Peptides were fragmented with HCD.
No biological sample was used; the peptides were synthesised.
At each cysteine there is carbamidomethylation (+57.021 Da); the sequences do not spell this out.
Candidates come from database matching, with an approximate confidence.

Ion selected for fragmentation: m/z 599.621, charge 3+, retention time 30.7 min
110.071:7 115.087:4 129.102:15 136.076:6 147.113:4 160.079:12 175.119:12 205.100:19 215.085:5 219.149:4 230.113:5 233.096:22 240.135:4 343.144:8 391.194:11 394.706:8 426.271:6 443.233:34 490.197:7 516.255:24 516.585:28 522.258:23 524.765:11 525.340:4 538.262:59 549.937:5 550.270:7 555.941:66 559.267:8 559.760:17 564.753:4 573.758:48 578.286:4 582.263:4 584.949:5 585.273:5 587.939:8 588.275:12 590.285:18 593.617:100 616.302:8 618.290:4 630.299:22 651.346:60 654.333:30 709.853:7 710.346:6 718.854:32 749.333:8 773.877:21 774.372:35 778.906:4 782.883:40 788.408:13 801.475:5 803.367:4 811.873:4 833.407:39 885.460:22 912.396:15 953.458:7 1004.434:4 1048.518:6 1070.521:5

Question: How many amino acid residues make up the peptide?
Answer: 14 residues long.

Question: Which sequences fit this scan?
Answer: MTQEKMYPHLFSER - 99%

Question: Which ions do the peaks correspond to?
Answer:
110.071,immonium H
136.076,immonium Y
175.119,y1
205.100,a2
215.085,b2-H2O
230.113,int TQ
233.096,b2
343.144,b3-H2O
391.194,y3
394.706,y6(2+)
443.233,y7(2+)
490.197,b4
516.255,y8-NH3(2+)
522.258,y12(3+)
524.765,y8(2+)
538.262,y4
555.941,y13(3+)
564.753,b9-H2O(2+)
573.758,b9(2+)
590.285,y9(2+)
593.617,prec-H2O(3+)
618.290,b5
630.299,b10(2+)
651.346,y5
654.333,y10(2+)
709.853,y11-H2O(2+)
710.346,y11-NH3(2+)
718.854,y11(2+)
749.333,b6
773.877,y12-H2O(2+)
774.372,y12-NH3(2+)
782.883,y12(2+)
788.408,y6
811.873,b13(2+)
833.407,y13(2+)
885.460,y7
912.396,b7
1048.518,y8